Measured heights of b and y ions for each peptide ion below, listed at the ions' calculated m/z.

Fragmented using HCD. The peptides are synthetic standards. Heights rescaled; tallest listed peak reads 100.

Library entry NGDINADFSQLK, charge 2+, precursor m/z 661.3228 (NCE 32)
BEGIN PEAKS
147.1128 / 18 (y1+)
172.0717 / 83 (b2+)
260.1969 / 14 (y2+)
287.0986 / 100 (b3+)
388.2554 / 9 (y3+)
400.1827 / 8 (b4+)
475.2875 / 30 (y4+)
514.2256 / 2 (b5+)
585.2627 / 4 (b6+)
622.3559 / 37 (y5+)
737.3828 / 47 (y6+)
808.4199 / 45 (y7+)
922.4629 / 95 (y8+)
1035.5470 / 29 (y9+)
1062.4487 / 1 (b10+)
1150.5739 / 12 (y10+)
1207.5953 / 4 (y11+)
END PEAKS

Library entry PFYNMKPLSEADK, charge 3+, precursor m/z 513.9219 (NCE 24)
BEGIN PEAKS
147.1128 / 23 (y1+)
245.1284 / 31 (b2+)
333.1768 / 6 (y3+)
380.1978 / 67 (y7++)
391.1887 / 5 (b6++)
408.1918 / 5 (b3+)
496.2571 / 7 (b8++)
522.2347 / 21 (b4+)
549.2515 / 11 (y5+)
566.7870 / 16 (y10++)
648.3187 / 86 (y11++)
653.2752 / 25 (b5+)
662.3356 / 5 (y6+)
697.3265 / 16 (b12++)
721.8528 / 76 (y12++)
759.3883 / 100 (y7+)
781.3702 / 18 (b6+)
END PEAKS

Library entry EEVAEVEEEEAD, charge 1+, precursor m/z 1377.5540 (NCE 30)
BEGIN PEAKS
259.0925 / 89 (b2+)
358.1609 / 69 (b3+)
429.1980 / 55 (b4+)
558.2406 / 100 (b5+)
657.3090 / 47 (b6+)
786.3516 / 34 (b7+)
915.3942 / 21 (b8+)
1044.4368 / 11 (b9+)
END PEAKS

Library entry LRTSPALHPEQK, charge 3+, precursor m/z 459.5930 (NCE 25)
BEGIN PEAKS
147.1128 / 6 (y1+)
251.1370 / 2 (y4++)
275.1714 / 10 (y2+)
278.1661 / 2 (b5++)
313.6847 / 2 (b6++)
319.6665 / 13 (y5++)
370.2267 / 2 (b7++)
371.2401 / 1 (b3+)
376.2085 / 2 (y6++)
404.2140 / 2 (y3+)
438.7561 / 33 (b8++)
458.2722 / 3 (b4+)
460.2534 / 100 (y8++)
487.2825 / 1 (b9++)
501.2667 / 52 (y4+)
551.8038 / 30 (b10++)
554.2933 / 1 (y10++)
615.8331 / 17 (b11++)
626.3621 / 17 (b6+)
638.3256 / 8 (y5+)
739.4461 / 43 (b7+)
751.4097 / 3 (y6+)
822.4468 / 1 (y7+)
876.5050 / 8 (b8+)
END PEAKS

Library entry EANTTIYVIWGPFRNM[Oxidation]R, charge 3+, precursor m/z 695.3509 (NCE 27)
BEGIN PEAKS
175.1190 / 5 (y1+)
201.0870 / 7 (b2+)
315.1299 / 4 (b3+)
416.1776 / 3 (b4+)
418.7134 / 1 (y6++)
447.2242 / 7 (y7++)
540.2638 / 6 (y8++)
596.8058 / 14 (y9++)
646.3400 / 24 (y10++)
727.8717 / 100 (y11++)
784.4138 / 57 (y12++)
834.9376 / 55 (y13++)
885.4614 / 21 (y14++)
893.4410 / 3 (y7+)
942.4829 / 25 (y15++)
978.0015 / 4 (y16++)
END PEAKS

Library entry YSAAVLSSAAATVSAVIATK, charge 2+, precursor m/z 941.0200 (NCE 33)
BEGIN PEAKS
147.1128 / 13 (y1+)
248.1605 / 19 (y2+)
251.1026 / 14 (b2+)
319.1976 / 28 (y3+)
322.1397 / 49 (b3+)
393.1768 / 82 (b4+)
432.2816 / 42 (y4+)
492.2453 / 38 (b5+)
531.3501 / 22 (y5+)
602.3872 / 16 (y6+)
605.3293 / 17 (b6+)
689.4192 / 46 (y7+)
692.3614 / 4 (b7+)
695.4010 / 4 (y15++)
788.4876 / 17 (y8+)
889.5353 / 37 (y9+)
960.5724 / 52 (y10+)
992.5048 / 3 (b11+)
1031.6095 / 62 (y11+)
1102.6466 / 41 (y12+)
1189.6787 / 46 (y13+)
1276.7107 / 100 (y14+)
1389.7948 / 68 (y15+)
1488.8632 / 11 (y16+)
END PEAKS

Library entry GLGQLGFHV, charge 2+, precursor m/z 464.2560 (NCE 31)
BEGIN PEAKS
118.0863 / 1 (y1+)
171.1128 / 51 (b2+)
228.1343 / 9 (b3+)
255.1452 / 100 (y2+)
286.6632 / 1 (y5++)
350.6925 / 1 (y6++)
356.1928 / 8 (b4+)
402.2136 / 15 (y3+)
435.7452 / 1 (y8++)
459.2350 / 68 (y4+)
469.2769 / 2 (b5+)
572.3191 / 63 (y5+)
700.3777 / 4 (y6+)
757.3992 / 91 (y7+)
END PEAKS

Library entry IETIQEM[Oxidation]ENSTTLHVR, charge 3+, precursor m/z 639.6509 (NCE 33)
BEGIN PEAKS
175.1190 / 65 (y1+)
206.1268 / 4 (y3++)
243.1339 / 100 (b2+)
274.1874 / 22 (y2+)
344.1816 / 33 (b3+)
411.2463 / 67 (y3+)
464.2540 / 8 (y8++)
524.3303 / 30 (y4+)
602.2930 / 7 (y10++)
625.3780 / 41 (y5+)
666.8143 / 8 (y11++)
726.4257 / 37 (y6+)
730.8436 / 10 (y12++)
813.4577 / 42 (y7+)
927.5007 / 31 (y8+)
1056.5432 / 21 (y9+)
1203.5786 / 9 (y10+)
END PEAKS

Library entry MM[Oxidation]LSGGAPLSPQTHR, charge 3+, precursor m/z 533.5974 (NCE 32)
BEGIN PEAKS
175.1190 / 19 (y1+)
207.1164 / 1 (y3++)
279.0832 / 38 (b2+)
312.1779 / 10 (y2+)
319.6721 / 41 (y5++)
363.1881 / 17 (y6++)
392.1672 / 9 (b3+)
413.2256 / 13 (y3+)
419.7301 / 1 (y7++)
468.2565 / 53 (y8++)
479.1992 / 2 (b4+)
503.7751 / 3 (y9++)
532.2858 / 2 (y10++)
541.2841 / 12 (y4+)
560.7965 / 10 (y11++)
593.2422 / 6 (b6+)
604.3126 / 18 (y12++)
638.3369 / 100 (y5+)
660.8546 / 13 (y13++)
664.2793 / 46 (b7+)
725.3689 / 67 (y6+)
734.3723 / 3 (y14++)
838.4530 / 19 (y7+)
874.4161 / 3 (b9+)
935.5057 / 46 (y8+)
1006.5428 / 2 (y9+)
1063.5643 / 1 (y10+)
1120.5858 / 4 (y11+)
1207.6178 / 2 (y12+)
END PEAKS

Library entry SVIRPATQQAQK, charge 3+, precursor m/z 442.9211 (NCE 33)
BEGIN PEAKS
147.1128 / 16 (y1+)
187.1077 / 20 (b2+)
228.6501 / 1 (b4++)
275.1714 / 7 (y2+)
277.1765 / 1 (b5++)
300.1918 / 1 (b3+)
312.6950 / 1 (b6++)
346.2085 / 11 (y3+)
363.2189 / 1 (b7++)
436.2352 / 3 (y8++)
456.2929 / 3 (b4+)
474.2671 / 7 (y4+)
514.2858 / 11 (y9++)
570.8278 / 100 (y10++)
602.3256 / 3 (y5+)
620.3621 / 5 (y11++)
624.3828 / 6 (b6+)
703.3734 / 3 (y6+)
725.4304 / 4 (b7+)
774.4105 / 1 (y7+)
871.4632 / 13 (y8+)
END PEAKS

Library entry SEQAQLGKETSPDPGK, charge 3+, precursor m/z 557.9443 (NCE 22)
BEGIN PEAKS
217.0819 / 36 (b2+)
257.1370 / 6 (y5++)
300.6530 / 4 (y6++)
301.1870 / 40 (y3+)
345.1405 / 9 (b3+)
351.1768 / 1 (y7++)
415.6982 / 1 (y8++)
416.1776 / 6 (b4+)
421.7220 / 2 (b8++)
479.7456 / 3 (y9++)
486.2433 / 18 (b9++)
508.2564 / 14 (y10++)
513.2667 / 34 (y5+)
536.7671 / 18 (b10++)
544.2361 / 6 (b5+)
564.7984 / 11 (y11++)
580.2831 / 18 (b11++)
600.2988 / 19 (y6+)
628.8277 / 13 (y12++)
657.3203 / 7 (b6+)
664.3463 / 39 (y13++)
686.3230 / 12 (b13++)
701.3464 / 9 (y7+)
714.3417 / 2 (b7+)
728.3755 / 100 (y14++)
763.3601 / 1 (b15++)
792.8969 / 3 (y15++)
830.3890 / 4 (y8+)
842.4366 / 2 (b8+)
971.4792 / 4 (b9+)
1072.5270 / 2 (b10+)
1159.5590 / 4 (b11+)
END PEAKS